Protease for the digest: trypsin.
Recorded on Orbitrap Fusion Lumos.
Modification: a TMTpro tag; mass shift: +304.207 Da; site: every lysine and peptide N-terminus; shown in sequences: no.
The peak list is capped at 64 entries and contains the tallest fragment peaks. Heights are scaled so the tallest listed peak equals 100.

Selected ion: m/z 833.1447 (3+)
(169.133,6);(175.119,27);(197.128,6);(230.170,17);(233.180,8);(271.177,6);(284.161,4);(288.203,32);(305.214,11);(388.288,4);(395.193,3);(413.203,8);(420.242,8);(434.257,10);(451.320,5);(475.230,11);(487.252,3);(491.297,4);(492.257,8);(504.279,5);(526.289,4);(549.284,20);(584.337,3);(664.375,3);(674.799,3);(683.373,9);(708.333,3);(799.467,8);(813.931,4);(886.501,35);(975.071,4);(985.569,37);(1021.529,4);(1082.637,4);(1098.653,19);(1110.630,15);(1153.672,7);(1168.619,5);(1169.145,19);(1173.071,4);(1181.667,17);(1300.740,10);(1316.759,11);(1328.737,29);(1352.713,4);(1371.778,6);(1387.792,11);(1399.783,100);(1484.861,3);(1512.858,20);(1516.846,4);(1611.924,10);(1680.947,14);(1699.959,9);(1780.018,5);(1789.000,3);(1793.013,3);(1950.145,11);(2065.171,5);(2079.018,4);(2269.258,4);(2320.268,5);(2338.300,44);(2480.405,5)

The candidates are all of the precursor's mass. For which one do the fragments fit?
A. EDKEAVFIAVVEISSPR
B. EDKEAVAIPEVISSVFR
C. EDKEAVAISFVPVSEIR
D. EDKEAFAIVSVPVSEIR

D (EDKEAFAIVSVPVSEIR). b and y ions matched to peaks: 12 for A, 10 for B, 13 for C and 20 for D.

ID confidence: high
What each peak is:
175.119	y1
288.203	y2
504.279	y4
799.467	y7
886.501	y8
985.569	y9
1098.653	y10
1316.759	y12
1387.792	y13
1516.846	y14
975.071	y15++
434.257	b1
549.284	b2
491.297	b3++
1110.630	b4
1181.667	b5
1328.737	b6
1399.783	b7
1512.858	b8
1611.924	b9
271.177	y2-NH3
487.252	y4-NH3
683.373	y6-NH3
1680.947	b10-H2O
1780.018	b11-H2O
1082.637	a4
1153.672	a5
1300.740	a6
1371.778	a7
1484.861	a8
169.133	VP-CO internal
197.128	VP internal
284.161	SVP internal
413.203	PVSE internal
526.289	PVSEI internal
305.214	whole tag